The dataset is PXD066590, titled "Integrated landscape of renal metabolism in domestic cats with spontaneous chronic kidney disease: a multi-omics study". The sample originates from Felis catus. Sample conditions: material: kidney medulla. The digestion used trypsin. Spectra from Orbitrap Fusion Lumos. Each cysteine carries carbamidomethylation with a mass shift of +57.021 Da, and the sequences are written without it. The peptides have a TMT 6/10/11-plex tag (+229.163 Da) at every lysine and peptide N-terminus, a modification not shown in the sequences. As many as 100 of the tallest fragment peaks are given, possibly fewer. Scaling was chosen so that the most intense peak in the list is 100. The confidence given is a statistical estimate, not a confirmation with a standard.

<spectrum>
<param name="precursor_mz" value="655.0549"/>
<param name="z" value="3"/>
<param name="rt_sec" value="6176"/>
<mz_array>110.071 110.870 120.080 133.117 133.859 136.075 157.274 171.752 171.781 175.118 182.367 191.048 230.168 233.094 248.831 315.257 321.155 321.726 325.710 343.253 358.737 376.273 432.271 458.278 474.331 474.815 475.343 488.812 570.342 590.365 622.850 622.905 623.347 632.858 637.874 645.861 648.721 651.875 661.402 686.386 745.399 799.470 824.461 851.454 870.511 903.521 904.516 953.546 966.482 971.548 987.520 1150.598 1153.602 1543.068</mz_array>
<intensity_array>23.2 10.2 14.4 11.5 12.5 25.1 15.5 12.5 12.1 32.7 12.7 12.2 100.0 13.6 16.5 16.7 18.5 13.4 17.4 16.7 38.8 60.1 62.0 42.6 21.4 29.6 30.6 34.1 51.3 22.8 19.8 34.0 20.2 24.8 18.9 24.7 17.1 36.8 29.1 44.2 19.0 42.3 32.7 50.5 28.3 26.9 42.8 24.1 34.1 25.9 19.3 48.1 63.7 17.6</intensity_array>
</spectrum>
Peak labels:
* 376.273 = y(1) +K
* 475.343 = y(2) +V
* 590.365 = y(3) +D
* 661.402 = y(4) +A
* 824.461 = y(5) +Y
* 987.520 = y(6) +Y
* 358.737 = b(2)++ +KE
* 432.271 = b(3)++ +F
* 488.812 = b(4)++ +I
* 570.342 = b(5)++ +Y
* 651.875 = b(6)++ +Y
* 120.080 = imm(F)
* 136.075 = imm(Y)
* 230.168 = intact tag
Top hit: KEFIYYADVK - almost certain, 99%
Mods: only the fixed ones; Molecular formula: C86[13C]12H150N15[15N]3O23; Monoisotopic mass: 1962.1435 Da; Precursor mass error: -0.3 ppm; Explained intensity: 36%; Bonds covered: 8 of 9; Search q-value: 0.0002; Precursor neutral mass: 1962.143 Da; Order not shown by the fragments: K1-E2